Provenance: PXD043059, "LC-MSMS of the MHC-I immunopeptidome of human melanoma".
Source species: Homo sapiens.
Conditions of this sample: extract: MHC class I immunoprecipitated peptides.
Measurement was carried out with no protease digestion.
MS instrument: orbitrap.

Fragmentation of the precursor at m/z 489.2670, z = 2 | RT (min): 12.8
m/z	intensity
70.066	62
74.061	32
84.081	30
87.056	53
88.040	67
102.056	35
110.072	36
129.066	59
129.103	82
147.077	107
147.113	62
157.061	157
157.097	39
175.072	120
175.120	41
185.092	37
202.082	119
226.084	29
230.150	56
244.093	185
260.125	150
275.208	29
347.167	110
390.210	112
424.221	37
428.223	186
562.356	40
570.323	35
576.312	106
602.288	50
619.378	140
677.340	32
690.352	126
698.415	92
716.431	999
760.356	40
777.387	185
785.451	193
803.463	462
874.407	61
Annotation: 716.431 y7, 803.463 y8, 785.451 y8-H2O, 244.093 b3-H2O, 157.061 b2-H2O, 619.378 y6, 175.072 b2, 147.077 a2, 698.415 y7-H2O, 129.103 y1-H2O, 147.113 y1, 70.066 P immonium, 562.356 y5, 157.097 internal SP-CO, 185.092 internal SP, 570.323 internal PGTSVK, 74.061 T immonium, 84.081 K-NH3 immonium, 275.208 y2
Peptide: SSSPGTSVKK
Confidence: very strong, 99%
Modified residues: none; Elemental formula: C40H72N12O16; Matched intensity: 63%; Bonds covered: 6 of 9; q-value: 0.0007; Protein: Cytoplasmic dynein 1 light intermediate chain 2 (DYNC1LI2, O43237); Residues: 405-414; Taxon: Homo sapiens; Neutral mass: 976.519 Da; Residues the ladder does not order: T6-V8